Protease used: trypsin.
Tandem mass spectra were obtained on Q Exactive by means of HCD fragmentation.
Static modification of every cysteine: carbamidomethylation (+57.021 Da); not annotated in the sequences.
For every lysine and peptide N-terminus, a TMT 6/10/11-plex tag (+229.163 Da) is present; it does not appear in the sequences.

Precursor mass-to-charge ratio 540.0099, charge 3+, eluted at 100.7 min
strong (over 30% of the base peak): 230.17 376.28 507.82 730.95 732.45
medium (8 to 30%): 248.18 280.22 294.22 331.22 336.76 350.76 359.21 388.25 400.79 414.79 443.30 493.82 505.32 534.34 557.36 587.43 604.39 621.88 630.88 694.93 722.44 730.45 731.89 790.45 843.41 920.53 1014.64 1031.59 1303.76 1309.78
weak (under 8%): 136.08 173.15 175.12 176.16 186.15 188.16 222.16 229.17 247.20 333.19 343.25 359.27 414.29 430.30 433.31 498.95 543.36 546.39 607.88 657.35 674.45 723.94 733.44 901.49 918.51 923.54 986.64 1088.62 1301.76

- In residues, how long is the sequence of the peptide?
  8 residues long.

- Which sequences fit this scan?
  KLQGEVEK
Confidence: 0.99
Close rivals: none in contention

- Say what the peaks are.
  y1 = 376.28 | y2 = 505.32 | y3 = 604.39 | y4 = 733.44 | y5 = 790.45 | y6 = 918.51 | y7 = 1031.59 | b1 = 587.43 | b1^2+ = 294.22 | b2^2+ = 350.76 | b3^2+ = 414.79 | b4^2+ = 443.30 | b5 = 1014.64 | b5^2+ = 507.82 | b6^2+ = 557.36 | b7^2+ = 621.88 | y6-17 = 901.49 | a5 = 986.64 | precursor-17^3+ = 534.34 | whole tag = 230.17

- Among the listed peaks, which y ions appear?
  y1, y2, y3, y4, y5, y6 and y7.

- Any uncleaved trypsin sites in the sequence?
  Number missed: 1, directly after K1.